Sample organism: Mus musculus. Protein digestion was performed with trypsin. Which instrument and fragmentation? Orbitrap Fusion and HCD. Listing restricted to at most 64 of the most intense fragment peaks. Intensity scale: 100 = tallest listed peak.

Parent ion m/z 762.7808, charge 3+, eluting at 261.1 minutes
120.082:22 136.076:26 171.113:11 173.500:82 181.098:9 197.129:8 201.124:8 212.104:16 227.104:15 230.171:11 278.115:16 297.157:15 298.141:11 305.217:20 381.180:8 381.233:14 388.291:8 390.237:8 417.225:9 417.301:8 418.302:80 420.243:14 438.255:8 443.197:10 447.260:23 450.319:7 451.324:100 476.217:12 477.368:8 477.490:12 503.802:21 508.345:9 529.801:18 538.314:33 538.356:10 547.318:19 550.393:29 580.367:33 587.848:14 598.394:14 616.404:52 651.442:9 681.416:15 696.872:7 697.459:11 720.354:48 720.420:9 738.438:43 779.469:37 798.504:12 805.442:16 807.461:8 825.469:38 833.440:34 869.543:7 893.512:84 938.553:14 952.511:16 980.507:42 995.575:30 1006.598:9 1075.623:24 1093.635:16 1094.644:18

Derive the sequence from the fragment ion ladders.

In neutral form, the 3+ precursor at m/z 762.7808 has a mass of 2285.321 Da.

y series | from C-terminus | start H2O + H+ (19.018):
y1 451.324: +432.306 = K(+304.21)
y2 580.367: +129.043 = E
y3 681.416: +101.049 = T
y4 738.438: +57.022 = G
y5 825.469: +87.031 = S
y6 938.553: +113.084 = L/I
y7 995.575: +57.022 = G
y8 1094.644: +99.069 = V
Step from the final y ion to the whole peptide (MH+): 1191.68 = residues left unassigned

b ladder, read from the N-terminal end, beginning with a proton (1.007):
b1 418.302: +417.295 = L/I with the terminal +304.21
b3 616.404: +198.102 = a gap (could be P + T, in either order)
b4 779.469: +163.065 = Y
b5 893.512: +114.043 = N
b6 1006.598: +113.086 = L/I
b7 1093.635: +87.037 = S

From b 1093.635, y 1094.644 and the neutral mass: 99.06 = V

So far the sequence reads [TMTpro]-L{198.102}YNLSVVGLSGTEK[TMTpro], with masses in place of the unread parts. Mass does not tell L from I, so L stands for either.

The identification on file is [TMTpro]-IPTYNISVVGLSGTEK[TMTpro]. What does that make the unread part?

PT weighs 198.100, for the gap of 198.102.
Calculated mass 2285.313 Da; observed 2285.321 Da.

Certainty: 99%
Assignments:
ion	m/z
Imm-Y	136.076
int. GL	171.113
int. IS	201.124
int. YN	278.115
intact tag	305.217
b1	418.302
y1	451.324
int. PTYN	476.217
y2	580.367
b3-18	598.394
b3	616.404
y3	681.416
y4-18	720.420
y4	738.438
b4	779.469
y5-18	807.461
y5	825.469
b5	893.512
y6	938.553
y7	995.575
b6	1006.598
b7-18	1075.623
b7	1093.635
y8	1094.644